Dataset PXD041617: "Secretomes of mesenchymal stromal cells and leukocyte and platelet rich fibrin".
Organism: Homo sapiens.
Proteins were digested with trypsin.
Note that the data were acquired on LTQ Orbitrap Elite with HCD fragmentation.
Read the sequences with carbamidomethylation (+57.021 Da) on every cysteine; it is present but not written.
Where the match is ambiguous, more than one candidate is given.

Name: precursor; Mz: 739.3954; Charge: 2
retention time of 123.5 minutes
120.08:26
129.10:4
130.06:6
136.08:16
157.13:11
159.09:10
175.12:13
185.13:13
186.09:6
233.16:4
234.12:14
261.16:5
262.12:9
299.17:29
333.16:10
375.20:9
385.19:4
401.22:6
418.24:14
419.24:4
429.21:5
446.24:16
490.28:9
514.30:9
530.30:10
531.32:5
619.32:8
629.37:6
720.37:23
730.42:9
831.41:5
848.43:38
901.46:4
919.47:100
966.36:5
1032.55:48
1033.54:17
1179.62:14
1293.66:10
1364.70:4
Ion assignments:
m/z 175.12: y1
m/z 419.24: y3
m/z 490.28: y4
m/z 619.32: y5
m/z 720.37: y6
m/z 848.43: y7
m/z 919.47: y8
m/z 1032.55: y9
m/z 1179.62: y10
m/z 1293.66: y11
m/z 1364.70: y12
m/z 185.13: b2
m/z 299.17: b3
m/z 446.24: b4
m/z 831.41: y7-NH3
m/z 901.46: y8-H2O
m/z 429.21: b4-NH3
m/z 157.13: a2
m/z 418.24: a4
m/z 186.09: internal AN
m/z 233.16: internal FL-CO
m/z 234.12: internal NF-CO
m/z 261.16: internal FL
m/z 262.12: internal NF
m/z 333.16: internal ANF
m/z 375.20: internal NFL
m/z 120.08: imm(F)
Interpretation: LANFLAQTEALMR, 99%
Modifications: none
Bond coverage: 11 of 12
Protein: Glucose-6-phosphate isomerase (GPI, P06744)
Residues: 426-438
Taxon: Homo sapiens
Precursor neutral mass: 1476.776 Da